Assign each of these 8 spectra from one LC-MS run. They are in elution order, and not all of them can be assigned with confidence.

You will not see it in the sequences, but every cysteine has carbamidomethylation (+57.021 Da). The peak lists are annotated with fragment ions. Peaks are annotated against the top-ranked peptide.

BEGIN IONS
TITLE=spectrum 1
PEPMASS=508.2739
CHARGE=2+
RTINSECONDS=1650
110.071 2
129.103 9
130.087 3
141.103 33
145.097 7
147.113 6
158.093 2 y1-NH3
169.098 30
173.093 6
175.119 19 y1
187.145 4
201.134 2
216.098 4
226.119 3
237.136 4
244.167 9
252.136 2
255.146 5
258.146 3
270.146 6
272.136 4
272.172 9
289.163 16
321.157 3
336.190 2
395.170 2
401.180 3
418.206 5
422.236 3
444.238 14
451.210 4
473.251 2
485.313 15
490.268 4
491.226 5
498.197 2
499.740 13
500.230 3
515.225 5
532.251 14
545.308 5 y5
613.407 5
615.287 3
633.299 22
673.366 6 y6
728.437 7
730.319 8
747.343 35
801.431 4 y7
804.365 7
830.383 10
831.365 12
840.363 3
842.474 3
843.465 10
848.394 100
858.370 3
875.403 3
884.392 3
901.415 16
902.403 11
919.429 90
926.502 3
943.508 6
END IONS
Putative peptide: VNQQGDVVR selected as M+1 [toss-up, 50%]

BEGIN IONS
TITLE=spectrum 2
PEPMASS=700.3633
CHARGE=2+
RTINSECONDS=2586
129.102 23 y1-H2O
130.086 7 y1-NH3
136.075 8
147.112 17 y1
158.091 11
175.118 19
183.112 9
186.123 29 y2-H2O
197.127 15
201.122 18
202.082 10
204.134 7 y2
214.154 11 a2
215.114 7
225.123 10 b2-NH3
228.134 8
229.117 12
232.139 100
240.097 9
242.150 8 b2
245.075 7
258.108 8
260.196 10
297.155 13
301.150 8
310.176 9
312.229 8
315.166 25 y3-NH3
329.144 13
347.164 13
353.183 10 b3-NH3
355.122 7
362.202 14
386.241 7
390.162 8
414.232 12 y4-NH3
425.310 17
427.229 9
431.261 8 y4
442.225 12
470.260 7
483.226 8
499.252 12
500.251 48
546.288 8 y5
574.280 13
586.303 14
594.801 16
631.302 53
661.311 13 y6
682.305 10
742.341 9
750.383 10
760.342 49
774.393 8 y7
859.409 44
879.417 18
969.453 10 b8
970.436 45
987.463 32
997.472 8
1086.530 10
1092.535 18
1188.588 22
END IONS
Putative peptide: QLQQQLN(deam)DVQGK [very likely, 90%]
Explained intensity: 20%
Order not shown by the fragments: Q1-L2, V9-Q10

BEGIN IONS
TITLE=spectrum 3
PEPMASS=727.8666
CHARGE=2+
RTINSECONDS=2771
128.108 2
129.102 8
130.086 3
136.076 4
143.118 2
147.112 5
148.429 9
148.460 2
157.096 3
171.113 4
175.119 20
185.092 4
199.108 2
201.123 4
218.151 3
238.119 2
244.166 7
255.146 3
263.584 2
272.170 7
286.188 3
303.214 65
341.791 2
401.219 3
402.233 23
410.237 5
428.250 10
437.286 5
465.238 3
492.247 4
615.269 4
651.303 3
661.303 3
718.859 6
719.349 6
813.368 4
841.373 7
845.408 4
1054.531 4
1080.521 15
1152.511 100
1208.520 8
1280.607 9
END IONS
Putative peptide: unidentified

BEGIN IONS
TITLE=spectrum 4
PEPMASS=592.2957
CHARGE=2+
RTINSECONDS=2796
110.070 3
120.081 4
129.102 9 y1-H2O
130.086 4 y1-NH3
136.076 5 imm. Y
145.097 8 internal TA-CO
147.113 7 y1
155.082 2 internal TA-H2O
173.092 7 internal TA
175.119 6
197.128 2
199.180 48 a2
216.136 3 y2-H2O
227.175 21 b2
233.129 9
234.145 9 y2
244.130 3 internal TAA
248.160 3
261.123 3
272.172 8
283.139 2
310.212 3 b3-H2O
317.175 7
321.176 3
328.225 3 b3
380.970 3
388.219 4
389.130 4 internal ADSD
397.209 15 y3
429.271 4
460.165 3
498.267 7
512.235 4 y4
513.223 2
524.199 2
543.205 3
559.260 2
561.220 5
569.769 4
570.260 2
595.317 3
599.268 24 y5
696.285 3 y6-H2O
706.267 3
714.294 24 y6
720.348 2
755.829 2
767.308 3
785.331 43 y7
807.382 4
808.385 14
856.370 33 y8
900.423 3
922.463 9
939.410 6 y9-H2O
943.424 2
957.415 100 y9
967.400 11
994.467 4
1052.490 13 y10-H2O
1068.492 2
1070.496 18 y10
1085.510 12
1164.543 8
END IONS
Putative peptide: ILTAADSDYSK [near certain, 99%]
Explained intensity: 71%
Order not shown by the fragments: none

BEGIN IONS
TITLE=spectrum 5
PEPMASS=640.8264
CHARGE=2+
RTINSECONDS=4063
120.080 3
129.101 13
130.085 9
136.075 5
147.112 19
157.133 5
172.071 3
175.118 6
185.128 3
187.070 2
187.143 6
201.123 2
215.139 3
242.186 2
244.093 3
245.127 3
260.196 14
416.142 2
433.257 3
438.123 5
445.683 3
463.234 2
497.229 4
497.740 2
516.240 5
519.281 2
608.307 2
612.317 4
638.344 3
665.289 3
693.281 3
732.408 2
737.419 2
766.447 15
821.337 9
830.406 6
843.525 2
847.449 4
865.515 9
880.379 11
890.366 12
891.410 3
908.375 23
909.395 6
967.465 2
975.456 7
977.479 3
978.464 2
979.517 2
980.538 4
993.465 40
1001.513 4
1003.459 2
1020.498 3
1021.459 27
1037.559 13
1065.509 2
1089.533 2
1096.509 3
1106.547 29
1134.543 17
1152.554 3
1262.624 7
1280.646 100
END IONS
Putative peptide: no confident match

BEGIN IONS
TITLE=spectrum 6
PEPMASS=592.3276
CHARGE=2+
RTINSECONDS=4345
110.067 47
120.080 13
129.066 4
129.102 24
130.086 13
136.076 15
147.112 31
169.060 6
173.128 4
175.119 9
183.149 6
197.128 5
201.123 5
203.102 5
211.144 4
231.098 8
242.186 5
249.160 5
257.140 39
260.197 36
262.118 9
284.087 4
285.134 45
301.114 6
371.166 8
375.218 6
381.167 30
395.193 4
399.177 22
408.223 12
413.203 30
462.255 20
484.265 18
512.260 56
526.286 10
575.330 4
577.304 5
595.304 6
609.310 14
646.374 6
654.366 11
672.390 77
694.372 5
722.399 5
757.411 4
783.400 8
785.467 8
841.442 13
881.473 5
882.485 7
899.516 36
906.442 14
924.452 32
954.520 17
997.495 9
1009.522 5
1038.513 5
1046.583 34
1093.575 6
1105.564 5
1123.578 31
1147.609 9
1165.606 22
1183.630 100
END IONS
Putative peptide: unidentified

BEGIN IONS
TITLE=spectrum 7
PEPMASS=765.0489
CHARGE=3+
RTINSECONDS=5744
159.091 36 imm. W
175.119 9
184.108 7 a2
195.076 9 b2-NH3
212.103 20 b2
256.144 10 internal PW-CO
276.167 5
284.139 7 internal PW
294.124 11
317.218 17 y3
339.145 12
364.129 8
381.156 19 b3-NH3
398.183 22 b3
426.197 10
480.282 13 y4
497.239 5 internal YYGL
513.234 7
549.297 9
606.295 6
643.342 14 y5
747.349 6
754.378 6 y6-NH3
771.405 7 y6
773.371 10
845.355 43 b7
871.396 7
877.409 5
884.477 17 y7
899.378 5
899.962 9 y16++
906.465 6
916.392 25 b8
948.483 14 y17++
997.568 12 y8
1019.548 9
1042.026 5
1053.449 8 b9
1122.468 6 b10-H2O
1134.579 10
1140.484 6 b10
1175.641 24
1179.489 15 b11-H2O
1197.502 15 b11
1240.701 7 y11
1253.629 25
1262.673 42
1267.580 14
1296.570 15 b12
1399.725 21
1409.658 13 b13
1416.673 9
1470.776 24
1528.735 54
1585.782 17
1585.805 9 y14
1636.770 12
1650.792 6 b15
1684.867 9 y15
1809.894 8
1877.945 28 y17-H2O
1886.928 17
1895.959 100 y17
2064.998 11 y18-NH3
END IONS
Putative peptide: NPWPNVDAHSGVLLQYYGLK, carrying a sodium ion in place of a proton (+21.982 Da) at an undetermined site [very likely, 90%]

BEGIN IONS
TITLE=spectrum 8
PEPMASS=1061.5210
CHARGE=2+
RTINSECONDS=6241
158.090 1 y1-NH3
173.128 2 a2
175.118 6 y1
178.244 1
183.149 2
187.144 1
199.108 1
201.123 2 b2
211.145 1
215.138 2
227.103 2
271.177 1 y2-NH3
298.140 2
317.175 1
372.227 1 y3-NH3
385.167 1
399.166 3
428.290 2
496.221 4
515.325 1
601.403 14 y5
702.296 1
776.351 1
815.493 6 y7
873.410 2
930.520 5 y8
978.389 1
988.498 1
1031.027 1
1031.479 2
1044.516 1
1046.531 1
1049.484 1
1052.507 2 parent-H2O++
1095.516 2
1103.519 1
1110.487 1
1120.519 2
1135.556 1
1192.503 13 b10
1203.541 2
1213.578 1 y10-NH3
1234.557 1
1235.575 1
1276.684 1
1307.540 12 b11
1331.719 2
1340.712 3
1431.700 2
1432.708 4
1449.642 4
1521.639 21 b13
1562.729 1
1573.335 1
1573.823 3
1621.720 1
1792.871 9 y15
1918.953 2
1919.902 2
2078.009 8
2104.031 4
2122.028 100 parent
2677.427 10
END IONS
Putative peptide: SLEGYQTLYDDVDVITIR with a sodium ion in place of a proton (+21.982 Da) (unlocalised) [toss-up, 40%]

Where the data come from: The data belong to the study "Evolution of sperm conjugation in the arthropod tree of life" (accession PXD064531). Sample details: organism: Cuerna striata; material: spermatostyles (pooled from several males); extract: SDS-PAGE gel slice, in-gel tryptic digest; fraction: gel slice 2. The proteins had been digested by trypsin. What were the spectra measured on? Orbitrap Fusion Lumos.